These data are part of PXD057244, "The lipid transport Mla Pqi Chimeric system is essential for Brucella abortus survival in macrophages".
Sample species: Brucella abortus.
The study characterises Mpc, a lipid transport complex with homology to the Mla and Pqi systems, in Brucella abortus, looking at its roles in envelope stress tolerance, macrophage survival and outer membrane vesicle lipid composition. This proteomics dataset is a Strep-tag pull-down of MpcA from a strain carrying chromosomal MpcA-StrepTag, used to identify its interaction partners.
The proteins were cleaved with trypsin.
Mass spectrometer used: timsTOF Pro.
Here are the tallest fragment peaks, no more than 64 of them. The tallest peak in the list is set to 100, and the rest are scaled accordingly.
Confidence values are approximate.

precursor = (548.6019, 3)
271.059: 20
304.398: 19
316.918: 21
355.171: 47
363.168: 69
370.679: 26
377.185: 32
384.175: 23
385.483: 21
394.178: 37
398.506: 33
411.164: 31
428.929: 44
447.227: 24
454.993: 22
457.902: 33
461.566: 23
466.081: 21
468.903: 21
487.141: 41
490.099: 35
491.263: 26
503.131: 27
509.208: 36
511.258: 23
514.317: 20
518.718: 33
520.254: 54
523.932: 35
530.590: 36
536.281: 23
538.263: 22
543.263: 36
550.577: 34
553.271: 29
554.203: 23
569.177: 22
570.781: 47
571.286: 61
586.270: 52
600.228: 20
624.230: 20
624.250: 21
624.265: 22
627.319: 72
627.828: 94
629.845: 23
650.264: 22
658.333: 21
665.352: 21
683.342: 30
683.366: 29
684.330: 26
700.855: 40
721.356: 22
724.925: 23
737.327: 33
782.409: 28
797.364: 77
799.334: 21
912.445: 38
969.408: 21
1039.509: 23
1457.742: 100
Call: GEGFLTQEVFHSHR
Est. probability: 99%
Competing matches: -
Modifications: none
Molecular formula: C73H106N22O22
Calculated mass: 1642.7852 Da
Precursor error: -0.8 ppm
Explained intensity: 24%
Cleavages seen: 7 of 13
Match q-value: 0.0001
Protein match: Glycine dehydrogenase (decarboxylating) (gcvP, P62920)
Position in protein: 447-460
Organism: Brucella abortus
Neutral mass: 1642.784 Da
Order taken from the database: G1-E2, Q7-E8, F10-R14
Interpreted peaks:
271.059: 20 <?>
304.398: 19 <?>
316.918: 21 <?>
355.171: 47 <?>
363.168: 69 <?>
370.679: 26 <?>
377.185: 32 <?>
384.175: 23 <?>
385.483: 21 <?>
394.178: 37 <?>
398.506: 33 <?>
411.164: 31 <?>
428.929: 44 <?>
447.227: 24 <y7-H2O++>
454.993: 22 <?>
457.902: 33 <?>
461.566: 23 <?>
466.081: 21 <?>
468.903: 21 <?>
487.141: 41 <?>
490.099: 35 <?>
491.263: 26 <?>
503.131: 27 <?>
509.208: 36 <?>
511.258: 23 <y8-H2O++>
514.317: 20 <?>
518.718: 33 <?>
520.254: 54 <y8++>
523.932: 35 <?>
530.590: 36 <?>
536.281: 23 <?>
538.263: 22 <?>
543.263: 36 <?>
550.577: 34 <?>
553.271: 29 <?>
554.203: 23 <?>
569.177: 22 <?>
570.781: 47 <y9++>
571.286: 61 <y9++ isotope>
586.270: 52 <?>
600.228: 20 <?>
624.230: 20 <?>
624.250: 21 <?>
624.265: 22 <?>
627.319: 72 <y10++>
627.828: 94 <?>
629.845: 23 <?>
650.264: 22 <?>
658.333: 21 <?>
665.352: 21 <?>
683.342: 30 <y5>
683.366: 29 <?>
684.330: 26 <?>
700.855: 40 <y11++>
721.356: 22 <?>
724.925: 23 <?>
737.327: 33 <?>
782.409: 28 <y6>
797.364: 77 <?>
799.334: 21 <?>
912.445: 38 <?>
969.408: 21 <?>
1039.509: 23 <y8>
1457.742: 100 <y12>